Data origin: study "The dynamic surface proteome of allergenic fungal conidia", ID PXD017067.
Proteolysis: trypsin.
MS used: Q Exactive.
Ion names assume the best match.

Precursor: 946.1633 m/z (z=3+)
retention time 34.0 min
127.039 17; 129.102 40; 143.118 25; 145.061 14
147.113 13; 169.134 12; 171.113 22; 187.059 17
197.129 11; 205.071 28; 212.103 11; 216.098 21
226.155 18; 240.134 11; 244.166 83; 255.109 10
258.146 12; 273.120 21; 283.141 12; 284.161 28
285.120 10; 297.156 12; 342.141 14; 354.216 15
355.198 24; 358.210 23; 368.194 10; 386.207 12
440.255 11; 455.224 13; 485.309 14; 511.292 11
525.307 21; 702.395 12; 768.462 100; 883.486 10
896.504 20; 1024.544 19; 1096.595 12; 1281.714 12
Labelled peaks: {"y1 +K": 147.11, "y2 +P": 244.17, "y4 +LQ": 485.31, "y7 +PSV": 768.46, "y8 +D": 883.49, "y10 +NV": 1096.60, "y12 +GK": 1281.71, "y18++": 896.50, "b2 +GL": 171.11, "b3 +S": 258.15, "b5 +GA": 386.21, "y1-H2O": 129.10, "y2-H2O": 226.16, "y3-H2O": 354.22, "y3-NH3": 355.20, "b3-H2O": 240.13, "b4-H2O": 297.16, "b5-H2O": 368.19, "b6-H2O": 455.22, "a2": 143.12, "a5": 358.21, "internal SG": 145.06, "internal SGA": 216.10, "internal SGGA": 273.12, "internal PSV": 284.16, "internal PTGLAA": 511.29, "internal PSVLQ": 525.31}
Leading candidate: GLSGASSGGAAGTAPTGLAAGKNVDPSVLQPK
ID confidence: 90%
Monoisotopic mass: 2835.4726 Da
Matched intensity: 77%
Neutral mass: 2835.468 Da